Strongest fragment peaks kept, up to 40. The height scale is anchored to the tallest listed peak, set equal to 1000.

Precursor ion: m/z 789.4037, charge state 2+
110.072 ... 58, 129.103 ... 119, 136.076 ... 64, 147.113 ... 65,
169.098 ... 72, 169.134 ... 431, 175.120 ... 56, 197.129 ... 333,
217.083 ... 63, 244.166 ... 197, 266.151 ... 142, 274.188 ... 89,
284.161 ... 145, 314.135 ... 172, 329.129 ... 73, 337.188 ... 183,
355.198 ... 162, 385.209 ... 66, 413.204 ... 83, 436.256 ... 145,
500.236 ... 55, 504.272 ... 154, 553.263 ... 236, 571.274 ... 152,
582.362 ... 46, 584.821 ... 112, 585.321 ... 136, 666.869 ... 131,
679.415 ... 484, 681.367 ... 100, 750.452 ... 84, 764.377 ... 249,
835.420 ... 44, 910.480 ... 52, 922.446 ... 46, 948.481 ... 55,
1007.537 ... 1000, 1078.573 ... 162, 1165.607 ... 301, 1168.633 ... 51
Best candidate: TDPVSAPC[Carbamidomethyl]APPLQPK, 99%
Mods: carbamidomethylation on C8
Formula: C69H112N18O22S
Error: +0.6 ppm
Bond coverage: 11 of 14
Protein: Lipoma-preferred partner (LPP, Q93052)
Protein positions: 357-371
Protein's organism: Homo sapiens
Observed mass: 1576.793 Da
Ions assigned: y1-H2O (129.103); y1 (147.113); AP internal (169.098); PV-CO internal (169.134); PV internal (197.129); b2 (217.083); y2 (244.166); APP internal (266.151); PVS internal (284.161); b3 (314.135); APC[Carbamidomethyl] internal (329.129); y3-NH3 (355.198); a4 (385.209); b4 (413.204); PPLQ internal (436.256); b5 (500.236); y9++ (504.272); b6-H2O (553.263); b6 (571.274); y5 (582.362); y6 (679.415); y13++ (681.367); y7 (750.452); y8 (910.480); y9 (1007.537); y10 (1078.573); y11 (1165.607)

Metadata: The sample under study is from Homo sapiens. Conditions of this sample: material: bladder tissue; method: LC-MS/MS, Q Exactive HF. Fragmentation = HCD.